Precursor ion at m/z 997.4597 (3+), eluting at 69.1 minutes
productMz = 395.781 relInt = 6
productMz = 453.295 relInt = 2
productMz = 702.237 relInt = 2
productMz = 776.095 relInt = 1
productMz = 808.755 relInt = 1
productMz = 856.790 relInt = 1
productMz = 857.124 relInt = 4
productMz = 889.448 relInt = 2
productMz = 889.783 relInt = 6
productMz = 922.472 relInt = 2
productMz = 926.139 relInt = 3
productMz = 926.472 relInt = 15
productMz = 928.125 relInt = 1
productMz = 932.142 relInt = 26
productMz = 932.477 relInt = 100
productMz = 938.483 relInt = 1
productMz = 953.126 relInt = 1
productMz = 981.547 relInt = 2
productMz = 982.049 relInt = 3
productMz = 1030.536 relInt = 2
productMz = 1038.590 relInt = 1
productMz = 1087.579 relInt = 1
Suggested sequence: [Acetyl]-S[Phospho]DNESYIS[Phospho]AENNK[TMT6plex]SDDGK[TMT6plex]K[TMT6plex]
Est. probability: 0.15
Could also be: [Acetyl]-SDNES[Phospho]YIS[Phospho]AENNK[TMT6plex]SDDGK[TMT6plex]K[TMT6plex], probability 0.15; [Acetyl]-S[Phospho]DNESYISAENNK[TMT6plex]S[Phospho]DDGK[TMT6plex]K[TMT6plex], probability 0.15; [Acetyl]-SDNES[Phospho]YISAENNK[TMT6plex]S[Phospho]DDGK[TMT6plex]K[TMT6plex], probability 0.15
These differ only in where the modification sits.
Fragment annotation, assuming the first: 395.781 [y3++], 453.295 [y4++], 889.448 [y17+++], 889.783 [y17+++ isotope], 981.547 [y12-H3PO4++], 982.049 [y12-H3PO4++ isotope], 1030.536 [y12++]

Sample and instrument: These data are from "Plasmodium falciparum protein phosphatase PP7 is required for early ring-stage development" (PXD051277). Source species: Plasmodium falciparum 3D7. Conditions of this sample: strain: 3D7 DiCre PP7-HA:loxP; material: schizonts (saponin-lysed parasite pellet); medium: RPMI 1640 with Albumax II in human erythrocytes; extract: SMOAC phosphopeptide enrichment, basic reversed-phase fractionation; tmt channels: vehicle (DMSO) vs rapamycin-induced PP7 disruption, 5 each; fraction: fraction 4. The proteins were cleaved with trypsin. Spectra were acquired by CID fragmentation; the instrument was Orbitrap Eclipse.